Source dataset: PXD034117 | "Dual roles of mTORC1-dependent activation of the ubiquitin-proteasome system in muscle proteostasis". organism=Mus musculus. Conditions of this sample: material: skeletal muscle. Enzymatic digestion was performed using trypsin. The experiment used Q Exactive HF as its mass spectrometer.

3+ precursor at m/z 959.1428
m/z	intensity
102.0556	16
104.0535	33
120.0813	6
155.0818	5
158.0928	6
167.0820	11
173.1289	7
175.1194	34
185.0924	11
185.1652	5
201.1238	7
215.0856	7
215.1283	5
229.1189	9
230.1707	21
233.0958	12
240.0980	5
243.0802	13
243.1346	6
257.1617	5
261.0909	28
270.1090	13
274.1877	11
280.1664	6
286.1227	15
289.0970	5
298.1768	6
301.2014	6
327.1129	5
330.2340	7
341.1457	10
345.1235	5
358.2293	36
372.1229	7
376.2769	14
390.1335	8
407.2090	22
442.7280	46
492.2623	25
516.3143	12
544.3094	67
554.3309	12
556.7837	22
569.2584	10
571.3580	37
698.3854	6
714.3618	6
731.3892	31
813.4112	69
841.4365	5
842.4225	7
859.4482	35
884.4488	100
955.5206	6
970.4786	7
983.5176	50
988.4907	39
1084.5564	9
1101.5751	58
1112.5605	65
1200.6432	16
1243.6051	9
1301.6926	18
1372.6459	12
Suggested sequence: (+229.16)-QWPGDAVEMEMATVLEQC(+57.02)PSIVR (confidence 0.99)
Formula: C121[13C]4H200N31[15N]O39S3; Theoretical neutral mass: 2874.3917 Da; Intensity explained: 85%; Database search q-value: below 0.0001; Observed mass: 2874.407 Da; Order taken from the database: P3-G4, M11-A12, P19-I21
Assigned peaks:
102.0556 imm(E)
104.0535 imm(M)
155.0818 int(PG)
158.0928 y1-17
167.0820 int(PS-18)
173.1289 int(TV-28)
175.1194 y1
185.0924 int(PS)
201.1238 int(TV)
229.1189 int(VE)
230.1707 cleaved tag
233.0958 int(EM-28)
243.0802 int(EM-18)
243.1346 int(LE)
257.1617 y2-17
261.0909 int(EM)
270.1090 int(PGD)
274.1877 y2
280.1664 int(PSI-18)
289.0970 int(QC(+57.02))
298.1768 int(PSI)
327.1129 int(C(+57.02)PS-18)
330.2340 a1
341.1457 int(PGDA)
345.1235 int(C(+57.02)PS)
358.2293 b1
372.1229 int(EME-18)
390.1335 int(EME)
516.3143 a2
544.3094 b2
554.3309 y5-17
569.2584 int(PGDAVE)
571.3580 y5
698.3854 b4
714.3618 y6-17
731.3892 y6
813.4112 b5
841.4365 y7-18
842.4225 y7-17
859.4482 y7
884.4488 b6
955.5206 a7
970.4786 y8-18
983.5176 b7
988.4907 y8
1084.5564 y9-17
1101.5751 y9
1112.5605 b8
1200.6432 y10
1243.6051 b9
1301.6926 y11
1372.6459 b10